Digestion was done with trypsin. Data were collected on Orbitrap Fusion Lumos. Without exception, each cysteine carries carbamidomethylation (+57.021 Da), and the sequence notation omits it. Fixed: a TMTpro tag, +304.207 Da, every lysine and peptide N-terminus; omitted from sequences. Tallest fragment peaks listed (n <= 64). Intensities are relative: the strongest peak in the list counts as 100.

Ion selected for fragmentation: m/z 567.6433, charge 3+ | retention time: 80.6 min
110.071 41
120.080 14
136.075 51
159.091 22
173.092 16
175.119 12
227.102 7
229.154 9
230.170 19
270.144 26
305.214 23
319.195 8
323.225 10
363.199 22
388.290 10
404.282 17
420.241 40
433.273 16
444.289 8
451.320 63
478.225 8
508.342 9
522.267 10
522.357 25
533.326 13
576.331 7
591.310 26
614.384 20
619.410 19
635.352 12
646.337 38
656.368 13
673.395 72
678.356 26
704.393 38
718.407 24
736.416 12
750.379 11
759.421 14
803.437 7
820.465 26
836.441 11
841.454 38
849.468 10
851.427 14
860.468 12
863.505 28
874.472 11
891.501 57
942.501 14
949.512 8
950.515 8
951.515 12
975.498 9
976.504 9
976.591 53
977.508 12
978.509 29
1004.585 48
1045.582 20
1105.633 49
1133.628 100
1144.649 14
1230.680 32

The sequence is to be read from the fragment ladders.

The neutral mass calculated from the precursor m/z 567.6433 and charge 3+ is 1699.908 Da.

With water plus a proton (19.018) as the starting point, the y ladder from the C-terminus reads:
y1 175.119: +156.101 = R
y3 363.199: +188.080 = possibly G + M, or S + T
y4 478.225: +115.026 = D
y5 591.310: +113.085 = L/I
y6 704.393: +113.083 = L/I
y7 841.454: +137.061 = H
y8 942.501: +101.047 = T
The whole peptide (MH+) lies 758.41 above the last y ion, matching an unread stretch

b series from the N-terminal end, starting value H+ (1.007):
b1 420.241: +419.234 = D with the terminal +304.21
b3 646.337: +226.096 = possibly E + P
b4 759.421: +113.084 = L/I
b5 860.468: +101.047 = T

From these steps alone: D[226.096 Da]LTHLLD[188.080 Da]R. Any L could be I.

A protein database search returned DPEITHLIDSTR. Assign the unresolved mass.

PE accounts for the 226.096 gap (calc. 226.095).
ST accounts for the 188.080 gap (calc. 188.080).
Its calculated mass is 1699.907 Da, and the precursor gives 1699.908.

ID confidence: 0.99
Ion assignments: 110.071: imm. H, 175.119: y1, 305.214: intact tag, 363.199: y3, 420.241: b1, 478.225: y4, 591.310: y5, 646.337: b3, 704.393: y6, 759.421: b4, 841.454: y7, 860.468: b5, 942.501: y8